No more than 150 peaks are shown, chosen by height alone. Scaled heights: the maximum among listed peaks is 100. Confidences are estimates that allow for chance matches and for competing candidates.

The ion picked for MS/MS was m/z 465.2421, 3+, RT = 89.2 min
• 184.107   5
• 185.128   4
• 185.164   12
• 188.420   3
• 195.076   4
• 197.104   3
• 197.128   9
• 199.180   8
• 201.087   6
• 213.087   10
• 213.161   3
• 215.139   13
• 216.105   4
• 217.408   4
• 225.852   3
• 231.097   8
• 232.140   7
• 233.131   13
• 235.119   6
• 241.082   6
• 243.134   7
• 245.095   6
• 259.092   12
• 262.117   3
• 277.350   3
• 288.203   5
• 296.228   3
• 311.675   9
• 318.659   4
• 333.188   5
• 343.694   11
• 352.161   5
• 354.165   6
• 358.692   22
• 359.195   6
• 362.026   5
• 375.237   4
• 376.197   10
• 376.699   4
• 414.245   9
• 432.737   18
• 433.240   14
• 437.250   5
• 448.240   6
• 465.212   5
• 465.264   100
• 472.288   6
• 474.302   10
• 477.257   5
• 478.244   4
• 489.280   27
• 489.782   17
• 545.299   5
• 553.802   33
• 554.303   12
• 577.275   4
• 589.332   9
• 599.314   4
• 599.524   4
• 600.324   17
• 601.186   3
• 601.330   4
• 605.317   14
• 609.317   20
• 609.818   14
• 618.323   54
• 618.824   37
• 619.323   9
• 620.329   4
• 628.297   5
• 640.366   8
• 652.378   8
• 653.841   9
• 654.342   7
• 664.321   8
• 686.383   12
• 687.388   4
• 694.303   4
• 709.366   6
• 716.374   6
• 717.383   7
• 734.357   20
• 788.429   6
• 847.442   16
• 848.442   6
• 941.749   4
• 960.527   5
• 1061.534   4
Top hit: SAEELLEQYRR
Est. probability: 99%
Mods: none | Molecular formula: C59H96N18O21 | Theoretical neutral mass: 1392.6997 Da | Backbone bonds with an ion: 7 of 10 | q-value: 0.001 | Organism: Chlorobaculum tepidum
Ions assigned: {"311.675": "y4^2", "376.197": "y5^2", "432.737": "y6^2", "489.280": "y7^2", "553.802": "y8^2", "618.323": "y9^2", "653.841": "y10^2", "477.257": "y3-17", "605.317": "y4-17", "734.357": "y5-17", "847.442": "y6-17", "960.527": "y7-17", "609.317": "y9-18^2", "577.275": "int EQYR", "376.699": "y5^2 iso1", "433.240": "y6^2 iso1", "489.782": "y7^2 iso1", "554.303": "y8^2 iso1", "609.818": "y9-18^2 iso1", "618.824": "y9^2 iso1", "619.323": "y9^2 iso2", "654.342": "y10^2 iso1", "848.442": "y6-17 iso1"}

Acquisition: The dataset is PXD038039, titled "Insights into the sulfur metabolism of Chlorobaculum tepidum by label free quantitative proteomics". Sample: Chlorobaculum tepidum TLS. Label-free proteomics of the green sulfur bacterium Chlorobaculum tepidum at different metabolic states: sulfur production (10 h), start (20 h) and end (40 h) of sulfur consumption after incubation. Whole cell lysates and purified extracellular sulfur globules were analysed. The sample: material: whole cell lysate; time: 40 hours post incubation. Proteolytic enzyme: trypsin. Peptide fragmentation: HCD.